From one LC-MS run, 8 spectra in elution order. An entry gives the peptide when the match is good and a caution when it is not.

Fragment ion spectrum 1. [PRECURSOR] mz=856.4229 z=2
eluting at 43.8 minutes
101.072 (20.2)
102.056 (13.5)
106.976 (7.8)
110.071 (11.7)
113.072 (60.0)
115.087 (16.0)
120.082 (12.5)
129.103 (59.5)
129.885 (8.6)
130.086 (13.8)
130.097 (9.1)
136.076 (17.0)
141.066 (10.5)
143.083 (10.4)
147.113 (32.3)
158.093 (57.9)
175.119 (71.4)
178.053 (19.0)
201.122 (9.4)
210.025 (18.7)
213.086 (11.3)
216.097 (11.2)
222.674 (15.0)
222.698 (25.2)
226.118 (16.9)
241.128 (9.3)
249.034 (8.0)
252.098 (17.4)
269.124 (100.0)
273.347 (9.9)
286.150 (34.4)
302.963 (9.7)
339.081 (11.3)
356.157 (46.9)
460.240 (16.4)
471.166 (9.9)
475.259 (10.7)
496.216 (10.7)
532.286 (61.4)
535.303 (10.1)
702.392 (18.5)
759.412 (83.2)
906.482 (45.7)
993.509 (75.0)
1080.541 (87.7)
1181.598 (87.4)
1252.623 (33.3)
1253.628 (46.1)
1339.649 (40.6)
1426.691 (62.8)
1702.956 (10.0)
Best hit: R[Deamidated]QSSATSSFGGLGGGSVR (almost certain, 99%)
Peaks accounted for: 175.119 is y1, 475.259 is y5, 532.286 is y6, 702.392 is y8, 759.412 is y9, 906.482 is y10, 993.509 is y11, 1080.541 is y12, 1181.598 is y13, 1252.623 is y14, 1339.649 is y15, 1426.691 is y16, 286.150 is b2, 158.093 is y1-17, 269.124 is b2-17, 356.157 is b3-17, 130.097 is a1, 216.097 is int. QS, 101.072 is imm. Q, 120.082 is imm. F, 1253.628 is y14 13C

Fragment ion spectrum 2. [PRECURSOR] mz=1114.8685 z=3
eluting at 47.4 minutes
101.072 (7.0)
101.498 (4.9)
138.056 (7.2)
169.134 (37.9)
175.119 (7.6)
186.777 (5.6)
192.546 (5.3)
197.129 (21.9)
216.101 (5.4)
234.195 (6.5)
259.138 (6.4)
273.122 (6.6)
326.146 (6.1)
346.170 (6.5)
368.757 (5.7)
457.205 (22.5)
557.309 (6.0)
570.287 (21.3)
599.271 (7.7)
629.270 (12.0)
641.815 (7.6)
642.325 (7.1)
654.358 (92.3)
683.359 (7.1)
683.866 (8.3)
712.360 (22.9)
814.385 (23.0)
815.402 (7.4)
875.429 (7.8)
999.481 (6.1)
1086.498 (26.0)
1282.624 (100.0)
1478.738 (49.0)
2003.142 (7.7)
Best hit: AAPSSGQIYGSGPQGYNTQPVPVSGQC[Carbamidomethyl]PPPSTR (highly likely, 90%)
Peaks accounted for: 175.119 is y1, 557.309 is y5, 654.358 is y6, 814.385 is y7, 999.481 is y9, 1086.498 is y10, 1282.624 is y12, 641.815 is y12^2, 1478.738 is y14, 599.271 is b7, 712.360 is b8, 875.429 is b9, 259.138 is y2-17, 346.170 is y3-17, 169.134 is int. PV-28, 197.129 is int. PV, 457.205 is int. PSSGQ, 570.287 is int. PSSGQI, 629.270 is int. PVSGQC[Carbamidomethyl], 101.072 is imm. Q

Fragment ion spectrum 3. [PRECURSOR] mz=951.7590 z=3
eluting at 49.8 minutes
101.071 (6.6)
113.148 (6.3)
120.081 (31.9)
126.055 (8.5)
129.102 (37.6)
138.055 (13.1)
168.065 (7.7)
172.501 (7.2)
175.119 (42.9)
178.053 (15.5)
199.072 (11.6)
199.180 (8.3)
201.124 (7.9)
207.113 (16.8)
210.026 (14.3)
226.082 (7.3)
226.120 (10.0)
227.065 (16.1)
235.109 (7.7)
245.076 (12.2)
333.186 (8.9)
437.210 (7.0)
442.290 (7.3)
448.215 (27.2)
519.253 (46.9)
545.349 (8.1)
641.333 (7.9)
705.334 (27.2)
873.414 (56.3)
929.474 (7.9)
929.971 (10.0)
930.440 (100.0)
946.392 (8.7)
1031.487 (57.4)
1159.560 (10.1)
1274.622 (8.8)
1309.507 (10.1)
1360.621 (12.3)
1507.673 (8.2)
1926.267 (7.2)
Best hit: EDEDNKKDDGISFSNQTGPAWAGSER (highly likely, 90%)
Peaks accounted for: 175.119 is y1, 448.215 is y4, 519.253 is y5, 705.334 is y6, 873.414 is y8, 437.210 is y8^2, 930.440 is y9, 1031.487 is y10, 1159.560 is y11, 1360.621 is y13, 1507.673 is y14, 245.076 is b2, 227.065 is b2-18, 201.124 is int. IS, 207.113 is int. SF-28, 226.120 is int. GPA, 235.109 is int. SF, 101.071 is imm. Q, 120.081 is imm. F

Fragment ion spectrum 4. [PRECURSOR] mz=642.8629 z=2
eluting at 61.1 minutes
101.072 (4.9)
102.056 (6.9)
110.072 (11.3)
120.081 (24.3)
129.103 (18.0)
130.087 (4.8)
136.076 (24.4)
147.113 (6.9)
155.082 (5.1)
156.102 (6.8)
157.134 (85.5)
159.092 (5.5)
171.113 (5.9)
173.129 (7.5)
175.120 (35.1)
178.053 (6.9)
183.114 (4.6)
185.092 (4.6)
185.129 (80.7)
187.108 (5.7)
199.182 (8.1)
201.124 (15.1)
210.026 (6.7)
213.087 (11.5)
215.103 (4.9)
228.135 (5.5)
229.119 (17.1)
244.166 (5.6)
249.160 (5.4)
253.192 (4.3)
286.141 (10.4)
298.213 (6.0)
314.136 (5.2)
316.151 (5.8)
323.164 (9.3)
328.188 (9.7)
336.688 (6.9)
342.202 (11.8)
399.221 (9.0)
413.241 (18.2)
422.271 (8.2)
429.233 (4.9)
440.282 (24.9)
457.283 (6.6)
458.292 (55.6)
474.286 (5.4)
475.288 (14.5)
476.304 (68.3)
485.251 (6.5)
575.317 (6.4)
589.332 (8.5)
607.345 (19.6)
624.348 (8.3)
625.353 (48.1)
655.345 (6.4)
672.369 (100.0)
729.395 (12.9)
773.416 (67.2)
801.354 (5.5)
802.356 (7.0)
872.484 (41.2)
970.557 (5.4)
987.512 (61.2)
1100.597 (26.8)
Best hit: ALLDVTPSAIER (almost certain, 99%)
Peaks accounted for: 175.120 is y1, 575.317 is y5, 672.369 is y6, 336.688 is y6^2, 773.416 is y7, 872.484 is y8, 987.512 is y9, 1100.597 is y10, 607.345 is y11^2, 185.129 is b2, 298.213 is b3, 413.241 is b4, 655.345 is y6-17, 485.251 is y9-18^2, 157.134 is a2, 173.129 is int. VT-28, 183.114 is int. VT-18, 185.092 is int. PS, 187.108 is int. DV-28, 201.124 is int. VT, 215.103 is int. DV, 229.119 is int. LD, 286.141 is int. TPS, 316.151 is int. DVT, 328.188 is int. LDV, 342.202 is int. LLD, 429.233 is int. LDVT, 102.056 is imm. E

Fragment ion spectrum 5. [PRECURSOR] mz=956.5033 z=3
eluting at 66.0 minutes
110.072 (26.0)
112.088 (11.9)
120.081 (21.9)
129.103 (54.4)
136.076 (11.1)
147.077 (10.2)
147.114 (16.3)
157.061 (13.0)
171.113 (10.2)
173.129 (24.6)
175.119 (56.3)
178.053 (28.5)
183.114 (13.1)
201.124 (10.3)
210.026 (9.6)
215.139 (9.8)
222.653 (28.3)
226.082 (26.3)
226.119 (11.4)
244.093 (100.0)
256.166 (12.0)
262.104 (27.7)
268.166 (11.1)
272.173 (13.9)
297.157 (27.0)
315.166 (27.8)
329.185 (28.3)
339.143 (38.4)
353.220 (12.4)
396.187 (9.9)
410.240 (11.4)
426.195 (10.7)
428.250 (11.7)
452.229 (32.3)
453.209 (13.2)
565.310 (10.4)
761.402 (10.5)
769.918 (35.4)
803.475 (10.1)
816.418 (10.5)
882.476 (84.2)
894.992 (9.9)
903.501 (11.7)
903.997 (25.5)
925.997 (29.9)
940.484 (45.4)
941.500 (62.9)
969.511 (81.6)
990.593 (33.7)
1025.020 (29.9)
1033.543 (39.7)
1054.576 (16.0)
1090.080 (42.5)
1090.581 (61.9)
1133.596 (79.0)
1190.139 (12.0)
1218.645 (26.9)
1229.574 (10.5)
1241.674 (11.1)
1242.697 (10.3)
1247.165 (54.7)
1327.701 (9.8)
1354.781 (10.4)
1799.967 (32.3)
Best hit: SSSIGGLSLQSSPQPESLRPVNLTQER (highly likely, 90%)
Peaks accounted for: 175.119 is y1, 769.918 is y13^2, 882.476 is y15^2, 925.997 is y16^2, 969.511 is y17^2, 1033.543 is y18^2, 1090.080 is y19^2, 1133.596 is y20^2, 1190.139 is y21^2, 1247.165 is y23^2, 262.104 is b3, 1218.645 is b24^2, 315.166 is y5-17^2, 761.402 is y13-17^2, 1025.020 is y18-17^2, 157.061 is b2-18, 244.093 is b3-18, 147.077 is a2, 171.113 is int. IG, 173.129 is int. SI-28, 183.114 is int. SI-18, 201.124 is int. SI, 215.139 is int. LT, 226.119 is int. PQ, 329.185 is int. SLQ, 428.250 is int. VNLT, 112.088 is imm. R-17, 1090.581 is y19^2 13C

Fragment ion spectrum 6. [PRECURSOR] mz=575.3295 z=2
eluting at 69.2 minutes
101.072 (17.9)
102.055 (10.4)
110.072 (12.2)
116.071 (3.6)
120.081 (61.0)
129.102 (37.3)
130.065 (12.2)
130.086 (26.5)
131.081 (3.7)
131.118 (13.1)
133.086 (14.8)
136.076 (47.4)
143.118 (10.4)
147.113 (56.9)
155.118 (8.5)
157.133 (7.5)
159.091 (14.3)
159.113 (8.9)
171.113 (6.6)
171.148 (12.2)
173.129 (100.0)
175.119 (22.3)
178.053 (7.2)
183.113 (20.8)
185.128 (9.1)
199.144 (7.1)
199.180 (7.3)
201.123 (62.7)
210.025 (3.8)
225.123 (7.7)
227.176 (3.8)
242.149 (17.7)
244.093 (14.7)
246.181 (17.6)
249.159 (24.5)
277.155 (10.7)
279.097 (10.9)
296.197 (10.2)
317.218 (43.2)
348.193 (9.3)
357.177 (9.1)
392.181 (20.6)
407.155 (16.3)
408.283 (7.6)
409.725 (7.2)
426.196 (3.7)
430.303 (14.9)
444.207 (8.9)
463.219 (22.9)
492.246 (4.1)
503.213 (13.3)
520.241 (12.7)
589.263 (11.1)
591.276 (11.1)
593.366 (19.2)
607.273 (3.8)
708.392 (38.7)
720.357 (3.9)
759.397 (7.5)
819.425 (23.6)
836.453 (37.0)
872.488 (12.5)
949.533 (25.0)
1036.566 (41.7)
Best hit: ISLQDYIAVK (almost certain, 99%)
Peaks accounted for: 147.113 is y1, 246.181 is y2, 317.218 is y3, 430.303 is y4, 593.366 is y5, 708.392 is y6, 836.453 is y7, 949.533 is y8, 1036.566 is y9, 201.123 is b2, 720.357 is b6, 129.102 is y1-18, 130.086 is y1-17, 819.425 is y7-17, 409.725 is y7-18^2, 183.113 is b2-18, 296.197 is b3-18, 173.129 is a2, 143.118 is int. AV-28, 157.133 is int. IA-28, 171.113 is int. AV, 185.128 is int. IA, 242.149 is int. LQ, 244.093 is int. QD, 249.159 is int. YI-28, 277.155 is int. YI, 279.097 is int. DY, 348.193 is int. YIA, 357.177 is int. LQD, 392.181 is int. DYI, 407.155 is int. QDY, 444.207 is int. SLQD, 463.219 is int. DYIA, 520.241 is int. LQDY, 101.072 is imm. Q, 136.076 is imm. Y

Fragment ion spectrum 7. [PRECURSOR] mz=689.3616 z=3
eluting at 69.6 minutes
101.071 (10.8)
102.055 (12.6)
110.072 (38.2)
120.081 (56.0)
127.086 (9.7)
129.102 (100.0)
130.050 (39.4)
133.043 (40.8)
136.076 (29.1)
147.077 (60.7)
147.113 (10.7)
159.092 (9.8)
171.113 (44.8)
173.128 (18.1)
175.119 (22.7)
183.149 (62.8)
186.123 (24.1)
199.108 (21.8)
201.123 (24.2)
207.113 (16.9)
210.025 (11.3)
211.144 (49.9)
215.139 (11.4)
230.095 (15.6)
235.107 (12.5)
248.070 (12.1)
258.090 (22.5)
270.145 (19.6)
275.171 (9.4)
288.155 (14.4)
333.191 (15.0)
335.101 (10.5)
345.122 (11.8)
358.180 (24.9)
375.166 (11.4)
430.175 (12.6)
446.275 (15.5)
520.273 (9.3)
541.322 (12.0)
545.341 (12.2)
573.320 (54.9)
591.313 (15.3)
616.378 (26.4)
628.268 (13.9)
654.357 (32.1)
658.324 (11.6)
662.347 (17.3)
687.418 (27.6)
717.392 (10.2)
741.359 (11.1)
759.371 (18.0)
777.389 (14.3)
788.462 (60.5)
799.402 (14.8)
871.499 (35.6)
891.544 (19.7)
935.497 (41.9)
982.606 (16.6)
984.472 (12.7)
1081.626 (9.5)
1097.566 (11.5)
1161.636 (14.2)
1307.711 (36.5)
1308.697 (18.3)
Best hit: TPC[Carbamidomethyl]SSLLPLLNAHAATSGKQ (almost certain, 99%)
Peaks accounted for: 147.077 is y1, 275.171 is y2, 520.273 is y5, 591.313 is y6, 662.347 is y7, 799.402 is y8, 1097.566 is y11, 1307.711 is y13, 654.357 is y13^2, 199.108 is b2, 759.371 is b7, 130.050 is y1-17, 741.359 is b7-18, 171.113 is a2, 270.145 is int. SSL-18, 288.155 is int. SSL, 335.101 is int. C[Carbamidomethyl]SS, 345.122 is int. PC[Carbamidomethyl]S, 658.324 is int. PC[Carbamidomethyl]SSLL, 101.071 is imm. Q, 110.072 is imm. H, 133.043 is imm. C(cam)

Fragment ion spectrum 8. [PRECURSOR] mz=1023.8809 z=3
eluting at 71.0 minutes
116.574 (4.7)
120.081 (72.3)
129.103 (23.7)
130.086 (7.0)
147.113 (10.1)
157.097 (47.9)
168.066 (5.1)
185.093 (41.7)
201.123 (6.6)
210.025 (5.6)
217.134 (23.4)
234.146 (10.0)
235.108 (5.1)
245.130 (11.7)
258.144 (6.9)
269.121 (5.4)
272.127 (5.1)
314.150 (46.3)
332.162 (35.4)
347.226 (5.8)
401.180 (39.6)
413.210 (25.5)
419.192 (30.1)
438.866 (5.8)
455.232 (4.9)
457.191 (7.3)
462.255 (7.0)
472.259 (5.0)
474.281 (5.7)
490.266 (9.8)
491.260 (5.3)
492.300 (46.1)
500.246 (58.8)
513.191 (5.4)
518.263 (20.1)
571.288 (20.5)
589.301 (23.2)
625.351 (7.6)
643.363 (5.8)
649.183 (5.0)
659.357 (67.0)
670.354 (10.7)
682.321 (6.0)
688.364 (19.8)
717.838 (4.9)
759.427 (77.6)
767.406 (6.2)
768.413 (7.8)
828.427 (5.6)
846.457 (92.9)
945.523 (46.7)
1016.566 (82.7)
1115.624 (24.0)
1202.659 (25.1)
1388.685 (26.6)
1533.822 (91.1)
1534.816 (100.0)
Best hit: [Acetyl]-PVGVNVTYGGDPIPKSPFSVAVSPSLDLSK (more likely than not, 75%); alternatively PVGVNVTYGGDPIPK[Acetyl]SPFSVAVSPSLDLSK (less likely, 10%)
Peaks accounted for for the first candidate: 147.113 is y1, 234.146 is y2, 347.226 is y3, 462.255 is y4, 759.427 is y7, 846.457 is y8, 945.523 is y9, 1016.566 is y10, 1115.624 is y11, 1202.659 is y12, 1533.822 is y15, 767.406 is y15^2, 129.103 is y1-18, 130.086 is y1-17, 491.260 is b5-18, 258.144 is int. SVA, 314.150 is int. SPF-18, 332.162 is int. SPF, 419.192 is int. SPFS, 120.081 is imm. F, 1534.816 is y15 13C

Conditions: The sample derives from Homo sapiens. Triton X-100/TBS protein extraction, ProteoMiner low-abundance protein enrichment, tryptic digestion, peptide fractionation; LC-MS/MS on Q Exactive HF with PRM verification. The sample: material: colon tissue; method: LC-MS/MS, Q Exactive HF. MS2 fragmentation method: HCD.